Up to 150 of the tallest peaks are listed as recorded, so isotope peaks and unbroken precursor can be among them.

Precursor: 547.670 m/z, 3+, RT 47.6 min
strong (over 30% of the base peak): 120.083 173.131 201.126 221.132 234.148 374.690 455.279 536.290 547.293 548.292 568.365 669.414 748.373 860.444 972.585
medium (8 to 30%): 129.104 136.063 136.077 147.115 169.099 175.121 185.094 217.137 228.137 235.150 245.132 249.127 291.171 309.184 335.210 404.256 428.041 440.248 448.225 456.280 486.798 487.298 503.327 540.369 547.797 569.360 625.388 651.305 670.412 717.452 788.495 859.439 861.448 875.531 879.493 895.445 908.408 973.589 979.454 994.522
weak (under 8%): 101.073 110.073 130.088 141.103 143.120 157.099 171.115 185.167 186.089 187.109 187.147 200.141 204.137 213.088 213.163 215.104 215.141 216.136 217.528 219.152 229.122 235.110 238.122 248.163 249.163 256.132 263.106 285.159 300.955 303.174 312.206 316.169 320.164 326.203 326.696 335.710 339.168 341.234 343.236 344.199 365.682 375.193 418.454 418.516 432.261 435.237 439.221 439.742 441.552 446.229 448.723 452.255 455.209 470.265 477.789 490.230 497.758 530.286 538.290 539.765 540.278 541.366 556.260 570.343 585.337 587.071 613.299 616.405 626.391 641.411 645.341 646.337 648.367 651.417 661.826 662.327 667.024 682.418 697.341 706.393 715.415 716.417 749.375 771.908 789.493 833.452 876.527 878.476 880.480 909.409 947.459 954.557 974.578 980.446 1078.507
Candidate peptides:
1. RALNITPSATLVISGK [0.99]
Mods: none | Formula: C72H129N21O22 | Monoisotopic mass: 1639.9621 Da | Bonds covered: 11 of 15 | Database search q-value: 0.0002 | Source protein: Aminotransferase (aspB, A0A1D2K806) | Stretches of unproven order: R1-L3, A9-L11
Peaks accounted for:
y1: 147.12
y2: 204.14
y3: 291.17
y4: 404.26
y5: 503.33
y8: 788.50
y9: 875.53
y10: 972.59
y10++: 486.80
b3: 341.23
b4: 455.28
b5: 568.37
b6: 669.41
b6++: 335.21
y1-H2O: 129.10
y1-NH3: 130.09
y2-NH3: 187.11
y10-H2O++: 477.79
b6-H2O++: 326.20
b6-NH3++: 326.70
a5: 540.37
internal PSA-H2O: 238.12
internal PSA: 256.13
internal PSATL: 470.27
b6++ isotope: 335.71
b4 isotope: 456.28
y10++ isotope: 487.30
b6 isotope: 670.41
y8 isotope: 789.49
y9 isotope: 876.53
y10 isotope: 973.59

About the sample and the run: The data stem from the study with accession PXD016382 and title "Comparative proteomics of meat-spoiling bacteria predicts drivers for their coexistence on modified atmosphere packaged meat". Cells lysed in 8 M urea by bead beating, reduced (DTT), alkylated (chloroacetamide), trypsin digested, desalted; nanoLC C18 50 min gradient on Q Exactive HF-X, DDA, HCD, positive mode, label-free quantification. Recorded for this sample: material: bacterial cells; medium: meat simulation medium; time: exponential growth phase. Enzyme: trypsin. Peptides were fragmented with HCD and the spectra were recorded on Q Exactive HF-X.